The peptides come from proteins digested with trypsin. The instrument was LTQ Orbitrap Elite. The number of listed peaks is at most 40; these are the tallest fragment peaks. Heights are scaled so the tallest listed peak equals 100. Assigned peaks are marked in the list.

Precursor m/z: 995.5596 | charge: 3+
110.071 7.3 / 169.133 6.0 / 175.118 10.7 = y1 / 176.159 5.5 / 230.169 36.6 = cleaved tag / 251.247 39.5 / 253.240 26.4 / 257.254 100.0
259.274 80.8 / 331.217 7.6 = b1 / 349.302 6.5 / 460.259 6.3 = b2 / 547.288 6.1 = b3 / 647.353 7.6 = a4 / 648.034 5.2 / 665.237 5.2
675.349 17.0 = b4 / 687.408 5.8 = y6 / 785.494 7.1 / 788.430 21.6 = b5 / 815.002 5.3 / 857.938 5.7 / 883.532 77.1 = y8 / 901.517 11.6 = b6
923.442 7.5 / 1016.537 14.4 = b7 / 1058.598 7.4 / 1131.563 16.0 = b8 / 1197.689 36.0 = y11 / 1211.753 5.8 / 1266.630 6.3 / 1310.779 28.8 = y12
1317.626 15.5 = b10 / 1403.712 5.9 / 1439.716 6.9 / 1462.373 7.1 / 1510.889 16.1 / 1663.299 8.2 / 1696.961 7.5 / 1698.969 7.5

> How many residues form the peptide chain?
It contains 23 residues.

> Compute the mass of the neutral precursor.
Neutral mass = 3 × (m/z − 1.00728) = 2983.657 Da.

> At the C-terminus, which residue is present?
It is arginine (R).

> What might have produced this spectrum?
[+229.1629]-TESQLLDDADK[+229.1629]LSNIPVTIIQGR
Estimated probability: 0.99

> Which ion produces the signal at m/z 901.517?
Assignment for m/z 901.517: b6, i.e. the first 6 residues (TESQLL), charge 1+.

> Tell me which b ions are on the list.
b1, b2, b3, b4, b5, b6, b7, b8 and b10.

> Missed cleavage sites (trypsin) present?
Yes; the enzyme missed 1, after K11.

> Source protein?
Proline iminopeptidase (MGAL_10B006652, A0A8B6FIV8), residues 245 to 267 (other genes whose proteins hold it: 1).